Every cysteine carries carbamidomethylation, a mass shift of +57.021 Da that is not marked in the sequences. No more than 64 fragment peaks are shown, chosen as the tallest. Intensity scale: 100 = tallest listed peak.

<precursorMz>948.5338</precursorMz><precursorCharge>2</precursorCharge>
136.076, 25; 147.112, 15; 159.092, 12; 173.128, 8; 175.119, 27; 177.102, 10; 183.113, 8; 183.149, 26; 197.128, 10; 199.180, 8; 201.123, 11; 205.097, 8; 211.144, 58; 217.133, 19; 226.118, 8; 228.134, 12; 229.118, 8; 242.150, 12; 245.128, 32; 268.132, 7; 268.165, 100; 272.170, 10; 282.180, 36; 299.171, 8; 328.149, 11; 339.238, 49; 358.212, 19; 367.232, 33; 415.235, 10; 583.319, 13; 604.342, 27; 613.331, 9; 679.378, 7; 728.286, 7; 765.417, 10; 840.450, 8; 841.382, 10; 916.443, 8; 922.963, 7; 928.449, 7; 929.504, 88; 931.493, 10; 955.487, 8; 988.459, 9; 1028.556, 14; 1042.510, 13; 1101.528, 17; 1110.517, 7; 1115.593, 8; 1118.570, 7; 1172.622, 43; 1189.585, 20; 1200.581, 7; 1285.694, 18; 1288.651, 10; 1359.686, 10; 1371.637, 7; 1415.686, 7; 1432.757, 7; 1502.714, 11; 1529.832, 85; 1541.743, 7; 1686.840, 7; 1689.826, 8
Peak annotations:
m/z 175.119: y1
m/z 604.342: y5
m/z 929.504: y8
m/z 1028.556: y9
m/z 1115.593: y10
m/z 1172.622: y11
m/z 1285.694: y12
m/z 1432.757: y13
m/z 1529.832: y14
m/z 765.417: y14^2
m/z 211.144: b2
m/z 268.165: b3
m/z 367.232: b4
m/z 183.149: a2
m/z 339.238: a4
m/z 197.128: internal VP
m/z 201.123: internal LD-CO
m/z 217.133: internal PF-CO
m/z 228.134: internal AGV
m/z 229.118: internal LD
m/z 242.150: internal QL
m/z 245.128: internal PF
m/z 358.212: internal PFL
m/z 415.235: internal PFLG
Top candidate: [Delta:H(2)C(2)]-LAGVPFLGSVPLDSQLTR - 85%
PTMs: an acetaldehyde adduct on the N-terminus
Calculated monoisotopic mass: 1895.0516 Da
Precursor mass error: +0.7 ppm
Matched intensity: 64%
Bond coverage: 11 of 17
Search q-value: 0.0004
Protein match: Cytosolic Fe-S cluster assembly factor NUBP2 (Nubp2, Q9R061)
Protein positions: 221-238
Organism: Mus musculus
Precursor neutral mass: 1895.053 Da
Order not fixed by the main ion series: L1-A2, P11-D13, S14-T17

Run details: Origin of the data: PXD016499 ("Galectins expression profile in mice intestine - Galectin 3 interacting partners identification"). The sample was taken from Mus musculus. Recorded for this sample: strain: C57BL/6; material: jejunum enterocytes. The protease used was trypsin. The peptide ions were fragmented by HCD.